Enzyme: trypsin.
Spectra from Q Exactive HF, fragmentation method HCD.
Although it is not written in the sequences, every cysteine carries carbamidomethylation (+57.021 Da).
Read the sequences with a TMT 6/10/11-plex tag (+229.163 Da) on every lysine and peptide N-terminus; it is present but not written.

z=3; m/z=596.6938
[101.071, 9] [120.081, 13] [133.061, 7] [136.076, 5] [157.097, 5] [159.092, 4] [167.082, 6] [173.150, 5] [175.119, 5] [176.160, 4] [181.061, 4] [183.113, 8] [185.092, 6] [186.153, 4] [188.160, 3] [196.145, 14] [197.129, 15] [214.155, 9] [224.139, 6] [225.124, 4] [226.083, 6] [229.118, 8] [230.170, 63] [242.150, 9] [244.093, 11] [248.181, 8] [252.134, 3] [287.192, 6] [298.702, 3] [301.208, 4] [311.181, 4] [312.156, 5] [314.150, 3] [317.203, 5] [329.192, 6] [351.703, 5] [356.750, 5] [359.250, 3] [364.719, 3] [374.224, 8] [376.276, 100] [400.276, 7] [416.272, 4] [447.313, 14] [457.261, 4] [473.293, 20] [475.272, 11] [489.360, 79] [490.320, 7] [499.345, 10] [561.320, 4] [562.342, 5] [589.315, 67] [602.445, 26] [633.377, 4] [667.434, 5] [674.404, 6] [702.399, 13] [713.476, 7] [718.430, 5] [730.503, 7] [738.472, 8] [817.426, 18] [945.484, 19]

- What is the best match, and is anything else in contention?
  - GSTNLDQIQIIK, probability 99%

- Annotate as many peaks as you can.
  101.07 Imm-Q; 214.16 int. QI-CO; 229.12 int. LD; 230.17 tag ion; 242.15 int. QI; 244.09 int. DQ; 287.19 b1; 359.25 y1-NH3; 374.22 b2; 376.28 y1; 457.26 b3-H2O; 475.27 b3; 489.36 y2; 561.32 a4; 589.32 b4; 602.45 y3; 674.40 a5; 702.40 b5; 713.48 y4-NH3; 730.50 y4; 817.43 b6; 945.48 b7

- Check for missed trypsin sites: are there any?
  Zero missed sites.